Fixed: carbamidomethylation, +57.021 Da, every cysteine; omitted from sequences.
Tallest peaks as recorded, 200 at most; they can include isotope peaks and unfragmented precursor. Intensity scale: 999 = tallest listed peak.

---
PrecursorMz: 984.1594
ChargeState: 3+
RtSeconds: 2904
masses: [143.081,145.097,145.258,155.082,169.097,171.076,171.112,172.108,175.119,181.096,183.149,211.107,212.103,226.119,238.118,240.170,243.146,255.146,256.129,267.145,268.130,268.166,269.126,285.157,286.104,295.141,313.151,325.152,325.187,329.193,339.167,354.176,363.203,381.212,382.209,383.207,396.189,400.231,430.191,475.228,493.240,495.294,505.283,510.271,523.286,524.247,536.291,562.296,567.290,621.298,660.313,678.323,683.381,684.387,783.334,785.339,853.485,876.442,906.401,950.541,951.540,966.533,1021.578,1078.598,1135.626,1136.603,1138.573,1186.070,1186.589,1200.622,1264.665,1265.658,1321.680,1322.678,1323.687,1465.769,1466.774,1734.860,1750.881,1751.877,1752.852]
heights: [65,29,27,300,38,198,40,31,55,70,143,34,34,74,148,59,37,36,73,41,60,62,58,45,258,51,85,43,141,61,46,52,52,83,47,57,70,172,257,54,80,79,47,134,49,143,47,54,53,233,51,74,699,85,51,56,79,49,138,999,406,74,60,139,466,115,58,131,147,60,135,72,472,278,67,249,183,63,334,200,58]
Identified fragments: [(950.541, "y10"), (683.381, "y7"), (1321.680, "y15"), (1135.626, "y13"), (951.540, "y10 isotope"), (155.082, "b2"), (1322.678, "y15 isotope"), (286.104, "int P[Oxidation]GD"), (430.191, "int DKGE"), (171.076, "int P[Oxidation]G"), (400.231, "y4"), (238.118, "b3-H2O"), (325.187, "int GPIG"), (1078.598, "y12"), (1264.665, "y14"), (684.387, "y7 isotope"), (313.151, "b4"), (381.212, "int IGPP[Oxidation]"), (495.294, "a6"), (853.485, "y9"), (226.119, "int GAP"), (256.129, "b3"), (1265.658, "y14 isotope"), (1323.687, "y15 2nd isotope"), (143.081, "int P[Oxidation]G-CO"), (1734.860, "y19"), (268.166, "int GPI"), (329.193, "y3"), (1021.578, "y11"), (268.130, "int GPP[Oxidation]"), (383.207, "y4-NH3"), (175.119, "y1"), (562.296, "b7-H2O"), (295.141, "b4-H2O"), (523.286, "b6"), (505.283, "b6-H2O"), (285.157, "a4"), (325.152, "int GPP[Oxidation]G"), (171.112, "int IG"), (169.097, "int AP"), (255.146, "y2-NH3"), (211.107, "int PP[Oxidation]")]
Candidate peptides:
#1 GPTGPIGPP[Oxidation]GP[Oxidation]AGQP[Oxidation]GDKGEGGAPGLP[Oxidation]GIAGPR (very low, 30%)
#2 GPTGPIGP[Oxidation]P[Oxidation]GPAGQP[Oxidation]GDKGEGGAPGLP[Oxidation]GIAGPR (very low, 30%)
Too few site-determining ions to place the modification firmly.

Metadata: The sample was sourced from Homo sapiens. Experimental condition: material: skin, inner arm (sun-protected); extract: insoluble ECM fraction (CNBr digest). For digestion, trypsin was used. Source instrument: LTQ Orbitrap Velos.